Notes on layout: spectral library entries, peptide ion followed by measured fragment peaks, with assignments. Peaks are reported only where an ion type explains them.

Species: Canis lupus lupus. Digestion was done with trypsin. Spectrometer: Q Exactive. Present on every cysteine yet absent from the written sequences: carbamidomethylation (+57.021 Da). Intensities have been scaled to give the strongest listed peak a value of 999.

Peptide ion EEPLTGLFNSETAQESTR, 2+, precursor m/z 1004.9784
1269.562	999 <y11>,
1439.671	964 <y13>,
1122.502	703 <y10>,
876.430	691 <y16++ iso1>,
875.927	549 <y16++>,
1540.715	542 <y14>,
1008.455	535 <y9>,
312.191	406 <internal PLT>,
183.148	385 <internal PL-CO>,
1382.650	277 <y12>,
792.374	234 <y7>,
211.143	231 <internal PL>,
294.180	222 <internal PLT-H2O>,
259.091	213 <b2>,
866.919	209 <y16-H2O++>,
921.418	206 <y8>,
482.297	172 <internal PLTGL>,
356.144	160 <b3>,
620.294	132 <y5>,
1252.521	125 <y11-NH3>,
187.144	125 <internal LT-CO>,
175.118	119 <y1>,
231.097	116 <a2>,
338.132	116 <b3-H2O>,
492.239	116 <y4>,
691.334	108 <y6>,
215.136	99 <internal LT>,
241.082	92 <b2-H2O>,
609.284	91 <b6-H2O>
Posterior probability: 0.99

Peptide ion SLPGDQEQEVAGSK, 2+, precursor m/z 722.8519
622.790	999 <y12++>,
173.128	193 <a2>,
1244.576	134 <y12>,
1147.522	92 <y11>,
362.203	87 <y4>,
270.108	73 <internal PGD>,
291.166	66 <y3>,
147.113	54 <y1>,
614.282	52 <y12-NH3++>,
847.418	50 <y8>,
613.782	49 <y12-H2O++>,
129.102	49 <y1-H2O>,
155.081	49 <internal PG>,
1090.498	47 <y10>,
398.166	44 <internal PGDQ>,
718.371	43 <y7>,
234.145	43 <y2>,
975.477	41 <y9>,
590.312	37 <y6>,
201.123	35 <b2>,
461.270	34 <y5>,
127.086	34 <internal PG-CO>,
527.208	32 <internal PGDQE>,
130.086	31 <y1-NH3>,
679.327	19 <y13++>,
102.055	18 <Imm-E>
Posterior probability: 0.99